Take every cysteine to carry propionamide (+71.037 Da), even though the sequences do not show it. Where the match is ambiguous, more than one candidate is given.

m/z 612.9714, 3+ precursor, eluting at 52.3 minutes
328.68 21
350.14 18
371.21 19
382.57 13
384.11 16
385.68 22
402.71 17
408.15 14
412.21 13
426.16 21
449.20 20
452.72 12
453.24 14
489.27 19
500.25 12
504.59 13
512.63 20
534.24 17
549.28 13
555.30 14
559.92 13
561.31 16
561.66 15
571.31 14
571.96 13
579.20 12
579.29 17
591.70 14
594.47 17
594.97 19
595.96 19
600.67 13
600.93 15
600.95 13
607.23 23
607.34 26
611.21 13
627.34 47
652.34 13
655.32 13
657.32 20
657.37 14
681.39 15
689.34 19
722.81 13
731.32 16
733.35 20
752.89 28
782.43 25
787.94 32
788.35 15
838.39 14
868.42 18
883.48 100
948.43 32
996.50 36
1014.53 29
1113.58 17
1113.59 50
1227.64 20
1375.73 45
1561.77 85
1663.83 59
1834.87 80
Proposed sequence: SSTGEYVVMTTHFHLK (0.99)
Theoretical neutral mass: 1835.8876 Da
Error: +2.6 ppm
Intensity explained: 32%
Bonds covered: 8 of 15
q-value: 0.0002
Order not fixed by the main ion series: S1-T3, Y6-V7, H12-K16
Ion assignments:
internal GEY: 350.14
internal GEYV: 449.20
b6-H2O: 607.23
y5: 681.39
y12++: 752.89
y6: 782.43
y7: 883.48
y8-H2O: 996.50
y8: 1014.53
y9: 1113.59
y11: 1375.73
y13: 1561.77

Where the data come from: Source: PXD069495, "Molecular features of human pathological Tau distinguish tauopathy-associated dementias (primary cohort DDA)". Origin (species): Homo sapiens. Recorded for this sample: material: cerebral cortex; clinical group: chronic traumatic encephalopathy; extract: sarkosyl-insoluble fraction. enzyme=trypsin. MS/MS acquired on timsTOF Pro.